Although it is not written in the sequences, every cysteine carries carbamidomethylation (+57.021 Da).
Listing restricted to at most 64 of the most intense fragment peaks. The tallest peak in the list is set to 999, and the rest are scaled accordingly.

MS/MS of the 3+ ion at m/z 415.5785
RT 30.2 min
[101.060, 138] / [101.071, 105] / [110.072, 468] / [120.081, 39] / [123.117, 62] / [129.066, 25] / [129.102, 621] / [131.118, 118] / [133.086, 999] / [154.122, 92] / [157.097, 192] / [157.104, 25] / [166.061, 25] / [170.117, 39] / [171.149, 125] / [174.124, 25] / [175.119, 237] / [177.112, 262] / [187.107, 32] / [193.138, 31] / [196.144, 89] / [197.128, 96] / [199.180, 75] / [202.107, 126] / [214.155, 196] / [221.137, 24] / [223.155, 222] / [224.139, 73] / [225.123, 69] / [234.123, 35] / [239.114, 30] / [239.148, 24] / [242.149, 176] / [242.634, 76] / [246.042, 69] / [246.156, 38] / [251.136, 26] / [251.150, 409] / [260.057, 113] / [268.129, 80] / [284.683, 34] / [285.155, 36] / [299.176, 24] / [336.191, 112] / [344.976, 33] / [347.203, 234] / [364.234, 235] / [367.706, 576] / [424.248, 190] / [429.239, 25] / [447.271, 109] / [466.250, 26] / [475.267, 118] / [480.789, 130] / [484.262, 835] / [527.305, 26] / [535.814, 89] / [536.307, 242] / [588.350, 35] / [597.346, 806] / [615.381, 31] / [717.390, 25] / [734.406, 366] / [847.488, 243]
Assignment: (+43.01)-LQILHIHTAR 90%
Modifications: carbamylation on the N-terminus; Formula: C55H93N19O14; Residues whose order the peaks leave open: none
Fragment ions:
[101.060, 138] (unassigned) / [101.071, 105] (Imm-Q) / [110.072, 468] (Imm-H) / [120.081, 39] (unassigned) / [123.117, 62] (unassigned) / [129.066, 25] (unassigned) / [129.102, 621] (a1) / [131.118, 118] (unassigned) / [133.086, 999] (unassigned) / [154.122, 92] (unassigned) / [157.097, 192] (b1) / [157.104, 25] (unassigned) / [166.061, 25] (unassigned) / [170.117, 39] (unassigned) / [171.149, 125] (unassigned) / [174.124, 25] (unassigned) / [175.119, 237] (y1) / [177.112, 262] (unassigned) / [187.107, 32] (unassigned) / [193.138, 31] (unassigned) / [196.144, 89] (unassigned) / [197.128, 96] (unassigned) / [199.180, 75] (unassigned) / [202.107, 126] (unassigned) / [214.155, 196] (int QI-CO) / [221.137, 24] (unassigned) / [223.155, 222] (int LH-CO) / [224.139, 73] (unassigned) / [225.123, 69] (unassigned) / [234.123, 35] (y4-NH3^2+) / [239.114, 30] (int HT) / [239.148, 24] (unassigned) / [242.149, 176] (int QI) / [242.634, 76] (y4^2+) / [246.042, 69] (unassigned) / [246.156, 38] (y2) / [251.136, 26] (unassigned) / [251.150, 409] (int LH) / [260.057, 113] (unassigned) / [268.129, 80] (b2-NH3) / [284.683, 34] (unassigned) / [285.155, 36] (b2) / [299.176, 24] (y5^2+) / [336.191, 112] (unassigned) / [344.976, 33] (unassigned) / [347.203, 234] (y3) / [364.234, 235] (int ILH) / [367.706, 576] (y6^2+) / [424.248, 190] (y7^2+) / [429.239, 25] (unassigned) / [447.271, 109] (unassigned) / [466.250, 26] (y4-H2O) / [475.267, 118] (unassigned) / [480.789, 130] (y8^2+) / [484.262, 835] (y4) / [527.305, 26] (unassigned) / [535.814, 89] (b9^2+) / [536.307, 242] (y9-NH3^2+) / [588.350, 35] (unassigned) / [597.346, 806] (y5) / [615.381, 31] (unassigned) / [717.390, 25] (unassigned) / [734.406, 366] (y6) / [847.488, 243] (y7)

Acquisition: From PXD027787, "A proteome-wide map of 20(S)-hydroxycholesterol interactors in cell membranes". Biological source: Mus musculus. Recorded for this sample: strain: NIH3T3; material: cell lysate; extract: biotinylated 20(S)-hydroxycholesterol probe pulldown. The proteins were cleaved with trypsin. The spectra were recorded with HCD fragmentation.